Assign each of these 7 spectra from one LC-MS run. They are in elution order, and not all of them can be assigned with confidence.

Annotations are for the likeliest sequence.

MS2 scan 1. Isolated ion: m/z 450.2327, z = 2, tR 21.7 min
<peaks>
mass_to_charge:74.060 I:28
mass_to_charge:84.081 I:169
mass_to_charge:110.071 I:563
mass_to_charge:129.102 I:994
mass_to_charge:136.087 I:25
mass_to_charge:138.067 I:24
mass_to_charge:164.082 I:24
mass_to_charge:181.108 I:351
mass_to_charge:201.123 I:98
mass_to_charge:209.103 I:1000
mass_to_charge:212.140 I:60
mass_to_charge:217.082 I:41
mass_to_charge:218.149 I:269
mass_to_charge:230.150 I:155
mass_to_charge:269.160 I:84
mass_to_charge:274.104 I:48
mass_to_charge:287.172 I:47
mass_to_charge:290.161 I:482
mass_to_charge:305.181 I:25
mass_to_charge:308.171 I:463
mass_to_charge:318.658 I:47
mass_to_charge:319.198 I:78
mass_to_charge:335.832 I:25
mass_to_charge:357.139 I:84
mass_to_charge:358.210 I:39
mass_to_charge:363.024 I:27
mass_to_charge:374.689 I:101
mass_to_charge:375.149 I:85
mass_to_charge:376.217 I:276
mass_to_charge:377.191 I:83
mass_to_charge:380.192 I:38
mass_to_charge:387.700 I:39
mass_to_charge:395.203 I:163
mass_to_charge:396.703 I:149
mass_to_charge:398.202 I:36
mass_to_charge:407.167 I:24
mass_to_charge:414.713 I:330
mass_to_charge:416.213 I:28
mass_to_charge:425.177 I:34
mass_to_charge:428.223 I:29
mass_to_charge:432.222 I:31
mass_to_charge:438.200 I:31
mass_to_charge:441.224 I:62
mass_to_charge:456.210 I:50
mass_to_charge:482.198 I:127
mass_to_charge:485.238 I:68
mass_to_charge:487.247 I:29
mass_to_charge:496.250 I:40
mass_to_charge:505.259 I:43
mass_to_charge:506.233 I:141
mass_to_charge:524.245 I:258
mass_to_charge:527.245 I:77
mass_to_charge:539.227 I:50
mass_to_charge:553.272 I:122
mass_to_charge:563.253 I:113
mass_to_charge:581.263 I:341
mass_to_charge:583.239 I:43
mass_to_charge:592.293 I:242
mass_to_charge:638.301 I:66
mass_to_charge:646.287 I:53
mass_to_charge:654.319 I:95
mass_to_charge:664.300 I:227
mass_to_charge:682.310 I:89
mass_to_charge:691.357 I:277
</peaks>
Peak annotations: 209.103 b(2), 110.071 immonium H, 290.161 b(3)-H2O, 308.171 b(3), 181.108 a(2), 581.263 b(6), 691.357 y(7), 376.217 y(4), 218.149 y(2), 524.245 b(5), 592.293 y(6), 664.300 b(7)-H2O, 84.081 immonium K-NH3, 395.203 b(4), 230.150 int TK, 396.703 b(8)-H2O++, 506.233 b(5)-H2O, 553.272 a(6), 563.253 b(6)-H2O, 201.123 y(2)-NH3, 654.319 a(7), 682.310 b(7), 375.149 int SEGT, 269.160 int GTK-H2O, 377.191 b(4)-H2O, 319.198 y(3), 441.224 p-H2O++, 212.140 int TK-H2O, 274.104 int SEG, 287.172 int GTK, 505.259 y(5), 217.082 int SE, 496.250 a(5), 358.210 y(4)-H2O, 487.247 y(5)-H2O, 74.060 immonium T, 416.213 int EGTK
Candidate peptides: {"HAVSEGTKA": "99%"}
Molecular formula: C37H62N12O14; Cleavages seen: 6 of 8

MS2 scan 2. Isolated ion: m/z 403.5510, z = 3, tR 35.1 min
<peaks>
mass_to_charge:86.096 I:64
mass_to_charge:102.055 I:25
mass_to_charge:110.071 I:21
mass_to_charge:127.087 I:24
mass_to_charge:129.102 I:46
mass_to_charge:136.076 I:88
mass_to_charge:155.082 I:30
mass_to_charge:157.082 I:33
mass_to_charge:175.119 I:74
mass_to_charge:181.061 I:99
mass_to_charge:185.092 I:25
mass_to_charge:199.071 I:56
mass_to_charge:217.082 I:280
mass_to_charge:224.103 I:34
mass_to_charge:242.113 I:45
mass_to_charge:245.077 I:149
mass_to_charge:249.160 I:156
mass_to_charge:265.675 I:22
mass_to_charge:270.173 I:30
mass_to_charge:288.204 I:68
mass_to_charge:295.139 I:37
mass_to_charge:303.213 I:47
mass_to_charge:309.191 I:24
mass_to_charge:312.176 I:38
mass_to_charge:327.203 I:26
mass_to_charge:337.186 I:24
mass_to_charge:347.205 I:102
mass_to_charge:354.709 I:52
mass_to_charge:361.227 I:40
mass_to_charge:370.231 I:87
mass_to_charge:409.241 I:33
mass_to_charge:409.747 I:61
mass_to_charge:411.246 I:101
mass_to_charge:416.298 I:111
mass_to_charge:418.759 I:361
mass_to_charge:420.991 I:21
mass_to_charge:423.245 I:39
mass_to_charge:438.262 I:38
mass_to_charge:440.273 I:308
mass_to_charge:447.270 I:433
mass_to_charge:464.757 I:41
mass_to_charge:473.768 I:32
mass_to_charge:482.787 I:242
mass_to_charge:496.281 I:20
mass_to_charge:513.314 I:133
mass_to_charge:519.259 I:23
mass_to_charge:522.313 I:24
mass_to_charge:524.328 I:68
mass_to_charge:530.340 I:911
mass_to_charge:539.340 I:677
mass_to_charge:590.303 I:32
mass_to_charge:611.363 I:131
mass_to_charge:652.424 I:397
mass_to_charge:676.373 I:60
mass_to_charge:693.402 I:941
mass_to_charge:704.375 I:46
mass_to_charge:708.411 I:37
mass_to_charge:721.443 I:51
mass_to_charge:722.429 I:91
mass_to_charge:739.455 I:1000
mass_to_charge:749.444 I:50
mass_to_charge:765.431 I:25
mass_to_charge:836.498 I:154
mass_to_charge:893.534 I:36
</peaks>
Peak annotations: 739.455 y(6), 539.340 y(4), 447.270 y(8)++, 652.424 y(5), 418.759 y(7)++, 440.273 y(3), 217.082 a(2), 482.787 y(9)++, 245.077 b(2), 722.429 y(6)-NH3, 370.231 y(6)++, 86.096 immonium L/I, 721.443 y(6)-H2O, 303.213 y(2), 129.102 y(1)-H2O, 242.113 int GPS, 361.227 y(6)-H2O++, 423.245 y(3)-NH3, 438.262 y(8)-H2O++, 893.534 y(8), 224.103 int GPS-H2O, 155.082 int GP, 270.173 y(4)++, 102.055 immonium E, 185.092 int PS, 127.087 int GP-CO, 522.313 y(4)-NH3, 110.071 immonium H
Candidate peptides: {"DEAGPSIVHRK": "99%"}
Molecular formula: C51H85N17O17; Cleavages seen: 8 of 10

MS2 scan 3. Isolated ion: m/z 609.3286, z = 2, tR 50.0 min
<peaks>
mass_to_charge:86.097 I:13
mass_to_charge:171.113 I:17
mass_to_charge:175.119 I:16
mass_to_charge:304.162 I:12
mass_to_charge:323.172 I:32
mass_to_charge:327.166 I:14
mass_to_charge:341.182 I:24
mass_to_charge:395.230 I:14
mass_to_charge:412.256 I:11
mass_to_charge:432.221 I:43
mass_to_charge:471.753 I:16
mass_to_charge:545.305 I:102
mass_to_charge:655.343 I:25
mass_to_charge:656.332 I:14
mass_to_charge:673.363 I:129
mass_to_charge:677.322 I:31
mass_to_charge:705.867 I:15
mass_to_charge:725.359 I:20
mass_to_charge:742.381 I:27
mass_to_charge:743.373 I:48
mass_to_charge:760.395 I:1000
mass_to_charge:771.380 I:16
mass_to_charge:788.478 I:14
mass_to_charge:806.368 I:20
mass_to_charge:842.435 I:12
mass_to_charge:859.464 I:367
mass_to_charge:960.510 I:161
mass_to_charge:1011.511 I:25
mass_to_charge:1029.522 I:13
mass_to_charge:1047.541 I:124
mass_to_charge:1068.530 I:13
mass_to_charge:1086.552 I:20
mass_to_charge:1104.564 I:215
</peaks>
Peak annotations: 760.395 y(6), 859.464 y(7), 1104.564 y(10), 960.510 y(8), 1047.541 y(9), 545.305 y(4), 743.373 y(6)-NH3, 432.221 y(3), 742.381 y(6)-H2O, 655.343 b(7)-H2O, 341.182 b(4)-H2O, 1086.552 y(10)-H2O, 171.113 b(2), 175.119 y(1), 471.753 y(8)-H2O++, 656.332 b(7)-NH3, 86.097 immonium L/I, 304.162 y(2), 842.435 y(7)-NH3
Candidate peptides: {"LGSTVSQLQER": "99%"}
Molecular formula: C50H88N16O19; Cleavages seen: 9 of 10

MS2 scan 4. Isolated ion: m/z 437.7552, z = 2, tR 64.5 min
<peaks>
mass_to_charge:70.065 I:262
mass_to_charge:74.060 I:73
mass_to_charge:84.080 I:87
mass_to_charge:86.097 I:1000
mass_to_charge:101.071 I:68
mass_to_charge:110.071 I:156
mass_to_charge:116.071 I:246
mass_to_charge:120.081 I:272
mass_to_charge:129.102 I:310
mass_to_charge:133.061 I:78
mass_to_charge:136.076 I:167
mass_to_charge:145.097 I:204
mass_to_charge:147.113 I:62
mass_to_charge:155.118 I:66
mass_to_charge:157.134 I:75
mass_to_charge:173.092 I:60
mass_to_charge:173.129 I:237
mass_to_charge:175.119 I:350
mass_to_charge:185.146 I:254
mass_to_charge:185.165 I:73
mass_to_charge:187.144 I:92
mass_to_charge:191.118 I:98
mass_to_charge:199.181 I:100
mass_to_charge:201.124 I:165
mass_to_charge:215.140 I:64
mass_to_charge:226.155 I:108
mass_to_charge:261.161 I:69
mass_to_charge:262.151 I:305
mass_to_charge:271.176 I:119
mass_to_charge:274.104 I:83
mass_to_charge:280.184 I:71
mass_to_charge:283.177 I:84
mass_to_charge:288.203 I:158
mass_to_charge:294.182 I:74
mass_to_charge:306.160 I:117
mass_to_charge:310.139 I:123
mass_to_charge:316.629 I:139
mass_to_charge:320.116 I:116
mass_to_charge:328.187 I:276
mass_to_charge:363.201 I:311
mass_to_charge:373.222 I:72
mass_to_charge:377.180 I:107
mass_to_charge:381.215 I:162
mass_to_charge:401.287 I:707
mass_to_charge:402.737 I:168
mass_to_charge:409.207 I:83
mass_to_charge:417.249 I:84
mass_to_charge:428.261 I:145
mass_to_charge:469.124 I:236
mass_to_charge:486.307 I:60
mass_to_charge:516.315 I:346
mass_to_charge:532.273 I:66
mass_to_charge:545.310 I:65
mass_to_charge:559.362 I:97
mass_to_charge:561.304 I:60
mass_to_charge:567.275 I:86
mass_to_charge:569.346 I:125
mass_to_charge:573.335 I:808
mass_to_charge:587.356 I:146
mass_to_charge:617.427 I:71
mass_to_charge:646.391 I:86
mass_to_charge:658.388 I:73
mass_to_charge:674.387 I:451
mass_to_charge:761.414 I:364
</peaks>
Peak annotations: 86.097 immonium L/I, 573.335 y(5), 401.287 y(3), 674.387 y(6), 761.414 y(7), 175.119 y(1), 516.315 y(4), 173.129 a(2), 201.124 b(2), 381.215 y(7)++, 288.203 y(2), 271.176 y(2)-NH3, 274.104 int TGD, 74.060 immonium T
Candidate peptides: {"LSTGDLLR": "99%"}
Molecular formula: C37H67N11O13; Cleavages seen: 7 of 7

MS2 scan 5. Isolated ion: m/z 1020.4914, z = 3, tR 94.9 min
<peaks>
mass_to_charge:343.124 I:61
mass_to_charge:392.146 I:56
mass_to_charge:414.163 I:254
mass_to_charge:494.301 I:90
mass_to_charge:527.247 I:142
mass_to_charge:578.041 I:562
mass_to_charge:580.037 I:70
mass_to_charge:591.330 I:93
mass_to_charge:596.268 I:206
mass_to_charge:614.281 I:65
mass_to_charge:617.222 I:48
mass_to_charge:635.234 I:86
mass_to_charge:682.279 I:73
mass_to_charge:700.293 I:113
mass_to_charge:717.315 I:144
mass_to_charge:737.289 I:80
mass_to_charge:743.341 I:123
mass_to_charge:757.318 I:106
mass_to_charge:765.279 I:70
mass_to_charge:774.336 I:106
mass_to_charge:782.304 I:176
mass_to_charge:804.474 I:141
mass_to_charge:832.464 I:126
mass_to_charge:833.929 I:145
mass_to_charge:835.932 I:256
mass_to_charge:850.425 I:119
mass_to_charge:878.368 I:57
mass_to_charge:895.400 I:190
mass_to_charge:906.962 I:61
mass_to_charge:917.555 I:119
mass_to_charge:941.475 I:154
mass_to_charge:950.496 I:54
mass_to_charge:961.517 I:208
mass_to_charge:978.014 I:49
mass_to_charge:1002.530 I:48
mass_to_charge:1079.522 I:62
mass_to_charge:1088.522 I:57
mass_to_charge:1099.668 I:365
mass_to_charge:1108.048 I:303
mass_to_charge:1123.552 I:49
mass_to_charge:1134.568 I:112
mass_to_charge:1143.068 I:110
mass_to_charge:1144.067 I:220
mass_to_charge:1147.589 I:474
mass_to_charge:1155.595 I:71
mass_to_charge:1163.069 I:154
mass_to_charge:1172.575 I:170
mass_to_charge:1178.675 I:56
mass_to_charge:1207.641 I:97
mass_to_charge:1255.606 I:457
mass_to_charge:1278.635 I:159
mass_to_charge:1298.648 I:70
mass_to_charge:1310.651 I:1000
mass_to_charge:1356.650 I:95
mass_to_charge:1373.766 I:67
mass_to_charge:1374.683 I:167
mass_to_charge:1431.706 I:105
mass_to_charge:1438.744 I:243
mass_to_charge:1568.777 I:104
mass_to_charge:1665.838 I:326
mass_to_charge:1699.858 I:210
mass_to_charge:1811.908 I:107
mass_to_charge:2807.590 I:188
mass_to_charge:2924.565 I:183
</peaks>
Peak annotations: 1255.606 b(10)-H2O, 1108.048 b(20)++, 895.400 b(7), 782.304 b(6), 1374.683 b(11), 941.475 b(17)-NH3++, 1163.069 b(22)-H2O++, 717.315 y(7), 700.293 y(7)-NH3, 1134.568 b(21)-H2O++, 1811.908 b(16), 774.336 y(8), 757.318 y(8)-NH3, 1431.706 b(12), 1356.650 b(11)-H2O, 635.234 b(5), 765.279 b(6)-NH3, 878.368 b(7)-NH3, 392.146 b(3), 617.222 b(5)-H2O
Candidate peptides: {"FEDENFILKHTGPGILSMANAGPNTNGSQ": "90%"}
Molecular formula: C132H203N37O45S; Cleavages seen: 10 of 28

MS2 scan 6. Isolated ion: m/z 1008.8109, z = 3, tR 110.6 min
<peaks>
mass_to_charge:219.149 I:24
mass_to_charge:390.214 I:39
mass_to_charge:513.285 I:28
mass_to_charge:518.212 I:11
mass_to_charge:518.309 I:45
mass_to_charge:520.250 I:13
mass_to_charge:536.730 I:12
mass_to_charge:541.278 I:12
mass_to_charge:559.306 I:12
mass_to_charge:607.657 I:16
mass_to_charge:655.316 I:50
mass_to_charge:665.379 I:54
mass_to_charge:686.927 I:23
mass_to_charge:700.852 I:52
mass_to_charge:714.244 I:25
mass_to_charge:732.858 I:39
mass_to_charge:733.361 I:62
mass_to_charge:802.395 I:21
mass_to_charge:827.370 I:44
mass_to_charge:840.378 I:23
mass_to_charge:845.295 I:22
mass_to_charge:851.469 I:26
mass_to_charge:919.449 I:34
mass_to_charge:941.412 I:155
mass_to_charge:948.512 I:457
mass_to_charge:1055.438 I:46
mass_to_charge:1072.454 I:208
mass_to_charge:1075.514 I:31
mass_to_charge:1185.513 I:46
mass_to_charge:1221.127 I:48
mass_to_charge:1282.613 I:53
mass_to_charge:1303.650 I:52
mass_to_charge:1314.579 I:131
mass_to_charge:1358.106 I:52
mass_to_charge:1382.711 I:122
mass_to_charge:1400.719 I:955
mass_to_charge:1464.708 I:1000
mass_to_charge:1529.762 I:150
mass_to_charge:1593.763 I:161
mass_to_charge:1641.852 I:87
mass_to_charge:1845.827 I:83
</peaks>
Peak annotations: 1464.708 y(12), 1400.719 y(12)-CH4SO, 948.512 y(7), 1593.763 y(13), 1529.762 y(13)-CH4SO, 733.361 y(12)++ 13C, 665.379 y(5), 518.309 y(4), 732.858 y(12)++, 390.214 y(3), 919.449 y(15)++, 851.469 y(6), 219.149 a(2), 559.306 int PWFK, 541.278 int PISGW
Candidate peptides: {"FVPISGWNGDNMLEPSANM[+15.9949]PWFKGWK": "60%", "FVPISGWNGDNMLEP[+15.9949]SANMPWFKGWK": "30%"}

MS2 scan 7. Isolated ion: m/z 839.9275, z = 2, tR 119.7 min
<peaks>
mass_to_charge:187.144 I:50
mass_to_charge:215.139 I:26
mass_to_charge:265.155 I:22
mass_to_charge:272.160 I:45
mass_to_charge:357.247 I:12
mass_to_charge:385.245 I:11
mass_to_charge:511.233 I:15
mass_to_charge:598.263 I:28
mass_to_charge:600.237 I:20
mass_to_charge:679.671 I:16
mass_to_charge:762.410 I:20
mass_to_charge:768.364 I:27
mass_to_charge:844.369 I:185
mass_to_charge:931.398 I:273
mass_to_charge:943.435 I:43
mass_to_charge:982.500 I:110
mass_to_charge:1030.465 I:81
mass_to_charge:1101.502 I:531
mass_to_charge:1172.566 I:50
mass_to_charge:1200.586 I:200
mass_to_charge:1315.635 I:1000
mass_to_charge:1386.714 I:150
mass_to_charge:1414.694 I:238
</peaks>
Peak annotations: 1315.635 b(12), 1414.694 b(13), 1386.714 a(13), 982.500 b(9), 187.144 a(2), 272.160 b(3), 215.139 b(2), 265.155 y(2), 511.233 int PFHE, 357.247 a(4), 385.245 b(4)
Candidate peptides: {"TLGISPFHEFADVVF": "99%"}
Molecular formula: C81H115N17O22; Cleavages seen: 6 of 14

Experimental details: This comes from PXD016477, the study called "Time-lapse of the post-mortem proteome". Sample origin: Mus musculus. This study follows the proteome of the mouse mandible (dentary) through post-mortem time to see which cellular pathways persist or change after death. Dentaries from adult male mice kept at 21 °C after death were collected at 1, 3, 6, 24, 96, 168 and 720 h post-mortem, with three or four dentaries per time point, and compared by label-free spectral counting. Dentaries cleaned, crushed, HCl-demineralised; pellet resuspended in ammonium bicarbonate/DTT/urea, trypsin digested; nano-LC C18 120 min gradient on Q Exactive, DDA top-10, label-free spectral counting. Experimental condition: strain: CBB6F1; material: mandible (dentary); genotype: wild type; treatment: post-mortem at 21 °C; time: 24 h post-mortem. Protease used: trypsin. The instrument used was Q Exactive.